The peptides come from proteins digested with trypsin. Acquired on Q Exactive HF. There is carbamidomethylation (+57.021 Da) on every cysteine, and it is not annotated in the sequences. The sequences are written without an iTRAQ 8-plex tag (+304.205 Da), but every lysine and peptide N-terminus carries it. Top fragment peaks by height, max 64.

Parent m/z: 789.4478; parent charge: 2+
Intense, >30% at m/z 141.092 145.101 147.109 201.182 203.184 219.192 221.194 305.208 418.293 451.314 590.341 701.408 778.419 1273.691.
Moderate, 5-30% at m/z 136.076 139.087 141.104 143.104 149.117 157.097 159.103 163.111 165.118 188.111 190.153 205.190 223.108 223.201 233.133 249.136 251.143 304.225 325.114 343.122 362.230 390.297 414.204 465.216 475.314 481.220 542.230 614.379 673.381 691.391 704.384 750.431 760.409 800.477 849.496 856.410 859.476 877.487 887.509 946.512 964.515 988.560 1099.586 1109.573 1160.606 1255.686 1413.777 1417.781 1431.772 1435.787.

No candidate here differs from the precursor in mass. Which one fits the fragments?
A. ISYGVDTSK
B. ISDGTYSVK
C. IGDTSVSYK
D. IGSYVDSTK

C. Matched ions (b and y): 3 for A, 5 for B, 14 for C and 4 for D.

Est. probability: 99%
Annotation: 136.076 = imm Y | 305.208 = intact tag | 390.297 = a1 | 418.293 = b1 | 451.314 = y1 | 475.314 = b2 | 590.341 = b3 | 614.379 = y2 | 673.381 = b4-18 | 691.391 = b4 | 701.408 = y3 | 760.409 = b5-18 | 778.419 = b5 | 800.477 = y4 | 849.496 = a6 | 859.476 = b6-18 | 877.487 = b6 | 887.509 = y5 | 946.512 = b7-18 | 964.515 = b7 | 988.560 = y6 | 1109.573 = b8-18 | 1160.606 = y8